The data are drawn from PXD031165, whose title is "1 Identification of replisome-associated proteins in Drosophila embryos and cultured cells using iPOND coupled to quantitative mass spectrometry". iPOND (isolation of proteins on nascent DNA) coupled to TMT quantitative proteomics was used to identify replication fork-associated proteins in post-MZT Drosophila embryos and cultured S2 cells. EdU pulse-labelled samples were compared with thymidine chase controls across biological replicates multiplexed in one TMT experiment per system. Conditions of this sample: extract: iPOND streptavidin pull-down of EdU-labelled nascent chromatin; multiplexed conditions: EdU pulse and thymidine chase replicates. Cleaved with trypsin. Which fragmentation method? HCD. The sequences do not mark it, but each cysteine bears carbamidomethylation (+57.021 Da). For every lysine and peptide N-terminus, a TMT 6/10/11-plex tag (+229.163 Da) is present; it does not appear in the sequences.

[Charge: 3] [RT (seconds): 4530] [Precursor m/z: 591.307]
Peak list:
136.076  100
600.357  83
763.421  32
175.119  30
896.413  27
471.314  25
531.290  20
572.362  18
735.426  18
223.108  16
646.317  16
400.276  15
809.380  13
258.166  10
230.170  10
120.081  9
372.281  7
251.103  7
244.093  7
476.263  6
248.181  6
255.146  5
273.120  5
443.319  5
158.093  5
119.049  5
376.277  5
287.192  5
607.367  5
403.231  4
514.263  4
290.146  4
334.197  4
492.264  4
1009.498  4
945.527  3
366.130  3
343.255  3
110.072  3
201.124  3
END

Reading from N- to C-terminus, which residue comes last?
R = arginine.

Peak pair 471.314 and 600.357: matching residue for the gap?
The gap comes to 129.043. The residue that fits is glutamate (E), residue mass 129.043.

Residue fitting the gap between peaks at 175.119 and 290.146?
A residue mass of 115.027, that of aspartate (D), matches the observed gap of 115.027.

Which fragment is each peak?
175.119 (y1 +R); 290.146 (y2 +D); 403.231 (y3 +I); 531.290 (y4 +Q); 646.317 (y5 +D); 809.380 (y6 +Y); 896.413 (y7 +S); 1009.498 (y8 +L); 287.192 (b1 +G); 400.276 (b2 +L); 471.314 (b3 +A); 600.357 (b4 +E); 763.421 (b5 +Y); 158.093 (y1-17); 273.120 (y2-17); 514.263 (y4-17); 945.527 (b7-18); 372.281 (a2); 443.319 (a3); 572.362 (a4); 735.426 (a5); 201.124 (int. LS); 223.108 (int. SY-28); 244.093 (int. DQ); 251.103 (int. SY); 366.130 (int. SYD); 136.076 (imm(Y)); 230.170 (cleaved tag)

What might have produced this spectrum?
1) GLAEYLSYDQIDR	99%

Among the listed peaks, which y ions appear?
y1, y2, y3, y4, y5, y6, y7 and y8.